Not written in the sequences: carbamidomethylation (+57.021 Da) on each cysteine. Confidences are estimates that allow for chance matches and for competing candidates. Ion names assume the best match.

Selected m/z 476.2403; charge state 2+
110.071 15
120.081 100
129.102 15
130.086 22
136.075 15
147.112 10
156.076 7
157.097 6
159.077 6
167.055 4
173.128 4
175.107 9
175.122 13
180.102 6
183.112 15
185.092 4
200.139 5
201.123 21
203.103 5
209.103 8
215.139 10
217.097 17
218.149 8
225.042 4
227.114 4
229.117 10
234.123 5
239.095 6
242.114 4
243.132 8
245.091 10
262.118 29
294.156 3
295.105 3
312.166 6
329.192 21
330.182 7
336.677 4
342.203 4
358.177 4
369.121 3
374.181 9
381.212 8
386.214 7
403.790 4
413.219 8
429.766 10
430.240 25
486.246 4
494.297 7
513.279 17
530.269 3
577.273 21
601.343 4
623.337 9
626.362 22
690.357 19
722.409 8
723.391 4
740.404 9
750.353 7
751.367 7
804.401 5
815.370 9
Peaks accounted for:
mz,ion
329.192,y3
430.240,y4
577.273,y5
690.357,y6
804.401,y7
262.118,b2
312.166,y3-NH3
513.279,y5-CH4SO
626.362,y6-CH4SO
336.677,y6-H2O^2
740.404,y7-CH4SO
245.091,b2-NH3
358.177,b3-NH3
234.123,a2
120.081,Imm-F
Potential peptides: {"FNLM(+15.99)TPGR": "very strong, 99%"}
Calculated mass: 950.4644 Da
Error: +1.7 ppm
Bonds covered: 5 of 7
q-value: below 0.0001
Residues whose order the peaks leave open: P6-R8

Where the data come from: The digesting enzyme was trypsin. Mass spectrometer Q Exactive, fragmentation HCD.